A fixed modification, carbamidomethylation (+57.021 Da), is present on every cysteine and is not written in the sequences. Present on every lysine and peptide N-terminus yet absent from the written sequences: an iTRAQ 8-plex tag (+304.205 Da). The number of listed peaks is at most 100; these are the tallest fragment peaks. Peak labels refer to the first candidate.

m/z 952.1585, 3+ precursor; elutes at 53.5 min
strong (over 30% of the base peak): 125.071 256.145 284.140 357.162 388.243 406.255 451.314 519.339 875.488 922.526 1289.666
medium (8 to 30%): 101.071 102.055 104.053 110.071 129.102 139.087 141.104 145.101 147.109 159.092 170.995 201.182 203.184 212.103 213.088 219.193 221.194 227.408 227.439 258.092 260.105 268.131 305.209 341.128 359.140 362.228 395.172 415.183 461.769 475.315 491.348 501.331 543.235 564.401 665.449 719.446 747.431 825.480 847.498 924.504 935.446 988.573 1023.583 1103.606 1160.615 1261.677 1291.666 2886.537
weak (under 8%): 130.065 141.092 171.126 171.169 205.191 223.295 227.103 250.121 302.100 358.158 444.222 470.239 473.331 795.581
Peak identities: 451.314 y1, 564.401 y2, 665.449 y3, 825.480 y4, 922.526 y5, 461.769 y5²⁺, 1023.583 y6, 406.255 b1, 519.339 b2, 747.431 b4, 875.488 b5, 988.573 b6, 1103.606 b7, 1160.615 b8, 1289.666 b9, 501.331 b2-H2O, 491.348 a2, 847.498 a5, 227.103 int. EP, 256.145 int. PW-CO, 260.105 int. MQ, 284.140 int. PW, 415.183 int. IDGE, 470.239 int. LPMQ, 543.235 int. PWMQ, 101.071 immonium Q, 102.055 immonium E, 104.053 immonium M, 159.092 immonium W, 305.209 whole tag
Possible peptides: {"TLPMQIDGEPWMQTPCTIK": "99%"}
Modified residues: only the fixed ones
Chemical formula: C112[13C]14H204N30[15N]2O36S3
Bonds covered: 14 of 18
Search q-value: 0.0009
Taxon: Capra hircus
Measured neutral mass: 2853.454 Da

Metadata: Derived from Capra hircus. Sample details: strain: Anhui white goat; material: ovary; itraq mix: prepubertal and pubertal ovaries. Cleaved with trypsin. The measurements were made on Q Exactive HF.